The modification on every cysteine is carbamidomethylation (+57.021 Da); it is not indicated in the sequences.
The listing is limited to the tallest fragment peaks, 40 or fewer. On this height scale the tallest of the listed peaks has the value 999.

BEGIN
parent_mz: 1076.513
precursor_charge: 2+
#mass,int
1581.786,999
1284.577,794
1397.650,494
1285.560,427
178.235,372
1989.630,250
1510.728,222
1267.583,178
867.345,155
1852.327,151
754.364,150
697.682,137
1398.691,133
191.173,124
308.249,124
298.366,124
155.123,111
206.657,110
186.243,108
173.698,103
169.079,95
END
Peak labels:
754.364,y6
1284.577,y11
1397.650,y12 +I
1510.728,y13 +L
1581.786,y14 +A
Peptide: NGGDNIALINAETDESVTYR
Match probability: 0.90
Competing matches: none in contention
Mods: none; Molecular formula: C89H142N26O36; Theoretical neutral mass: 2151.0080 Da; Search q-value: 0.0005; Taxon: Trichoplusia ni; Precursor neutral mass: 2151.011 Da; Order taken from the database: N1-I6, N10-D14, E15-R20

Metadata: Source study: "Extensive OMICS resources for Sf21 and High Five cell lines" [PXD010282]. Species listed for the study: Spodoptera frugiperda and Trichoplusia ni. Sample details: strain: High Five; material: cells; extract: tryptic peptides, high pH reversed-phase prefractionated; method: MaxQuant Andromeda peak list, HCD FTMS. Digestion enzyme: trypsin. Processing: isotope clusters collapsed and converted to charge 1; other peaks left as measured.